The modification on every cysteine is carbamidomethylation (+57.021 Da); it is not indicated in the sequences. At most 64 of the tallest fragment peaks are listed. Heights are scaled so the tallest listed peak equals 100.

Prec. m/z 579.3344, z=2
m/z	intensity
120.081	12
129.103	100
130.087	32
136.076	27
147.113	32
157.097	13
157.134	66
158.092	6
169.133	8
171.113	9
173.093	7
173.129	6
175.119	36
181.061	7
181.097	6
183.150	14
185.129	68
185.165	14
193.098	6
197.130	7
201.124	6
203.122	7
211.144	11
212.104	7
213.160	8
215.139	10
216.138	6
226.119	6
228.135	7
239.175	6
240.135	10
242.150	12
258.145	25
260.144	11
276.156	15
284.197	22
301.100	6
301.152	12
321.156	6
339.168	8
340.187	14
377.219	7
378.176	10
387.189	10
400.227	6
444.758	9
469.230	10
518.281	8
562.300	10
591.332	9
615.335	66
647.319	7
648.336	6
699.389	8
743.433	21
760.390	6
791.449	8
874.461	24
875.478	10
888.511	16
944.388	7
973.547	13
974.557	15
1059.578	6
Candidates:
1. ALVMKPLEEK, probability 99%
Mods: none | Chemical formula: C52H92N12O15S | Mass error: +1.4 ppm | Precursor neutral mass: 1156.654 Da
Assigned peaks:
120.081	12	?
129.103	100	y1-H2O
130.087	32	y1-NH3
136.076	27	?
147.113	32	y1
157.097	13	?
157.134	66	a2
158.092	6	?
169.133	8	?
171.113	9	?
173.093	7	?
173.129	6	?
175.119	36	?
181.061	7	?
181.097	6	?
183.150	14	int(PL-CO)
185.129	68	b2
185.165	14	int(LV-CO)
193.098	6	?
197.130	7	?
201.124	6	?
203.122	7	?
211.144	11	int(PL)
212.104	7	?
213.160	8	int(LV)
215.139	10	?
216.138	6	?
226.119	6	?
228.135	7	?
239.175	6	?
240.135	10	?
242.150	12	?
258.145	25	y2-H2O
260.144	11	int(MK)
276.156	15	y2
284.197	22	b3
301.100	6	?
301.152	12	?
321.156	6	?
339.168	8	?
340.187	14	int(PLE)
377.219	7	?
378.176	10	?
387.189	10	y3-H2O
400.227	6	?
444.758	9	?
469.230	10	int(PLEE)
518.281	8	y4
562.300	10	?
591.332	9	?
615.335	66	y5
647.319	7	?
648.336	6	?
699.389	8	?
743.433	21	y6
760.390	6	?
791.449	8	?
874.461	24	y7
875.478	10	?
888.511	16	?
944.388	7	?
973.547	13	y8
974.557	15	y8 M+1
1059.578	6	?

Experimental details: Experimental condition: organism: Clostridium kluyveri-dominated enrichment culture; material: cell pellet; medium: mineral medium. Protease: trypsin. MS2 spectra: HCD, acquired on Q Exactive.